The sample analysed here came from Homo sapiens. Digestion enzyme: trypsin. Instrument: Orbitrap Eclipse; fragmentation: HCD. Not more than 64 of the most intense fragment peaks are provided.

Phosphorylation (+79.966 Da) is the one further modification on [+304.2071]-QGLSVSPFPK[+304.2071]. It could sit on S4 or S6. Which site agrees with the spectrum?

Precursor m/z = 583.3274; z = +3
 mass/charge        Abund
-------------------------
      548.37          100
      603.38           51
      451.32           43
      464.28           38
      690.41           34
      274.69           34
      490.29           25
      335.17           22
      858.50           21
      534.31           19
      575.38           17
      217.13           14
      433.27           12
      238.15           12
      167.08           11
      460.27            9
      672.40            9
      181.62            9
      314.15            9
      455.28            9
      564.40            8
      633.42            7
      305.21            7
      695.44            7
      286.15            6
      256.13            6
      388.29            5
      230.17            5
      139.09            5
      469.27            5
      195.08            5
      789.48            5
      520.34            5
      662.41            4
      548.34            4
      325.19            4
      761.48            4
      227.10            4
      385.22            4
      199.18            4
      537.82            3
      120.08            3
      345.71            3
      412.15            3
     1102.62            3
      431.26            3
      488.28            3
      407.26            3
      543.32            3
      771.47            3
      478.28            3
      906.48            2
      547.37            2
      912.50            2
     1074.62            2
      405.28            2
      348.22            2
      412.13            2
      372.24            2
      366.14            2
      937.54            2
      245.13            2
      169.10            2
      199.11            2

On the basis of b_4 at 690.41 and b_5 at 789.48, the site that fits is S6, not S4. The answer is S6, corresponding to [+304.2071]-QGLSVS[+79.9663]PFPK[+304.2071].

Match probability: 99%
Explained peaks: {"120.08": "imm(F)", "217.13": "internal PF-CO", "245.13": "internal PF", "274.69": "y_2^2", "305.21": "tag ion", "348.22": "y_3^2", "405.28": "a_1", "412.13": "internal S[+79.9663]PF", "431.26": "y_5-H3PO4^2", "433.27": "b_1", "451.32": "y_1", "490.29": "b_2", "548.37": "y_2", "575.38": "a_3", "603.38": "b_3", "662.41": "a_4", "672.40": "b_4-H2O", "690.41": "b_4", "695.44": "y_3", "761.48": "a_5", "771.47": "b_5-H2O", "789.48": "b_5", "858.50": "b_6-H3PO4", "1102.62": "b_8-H3PO4"}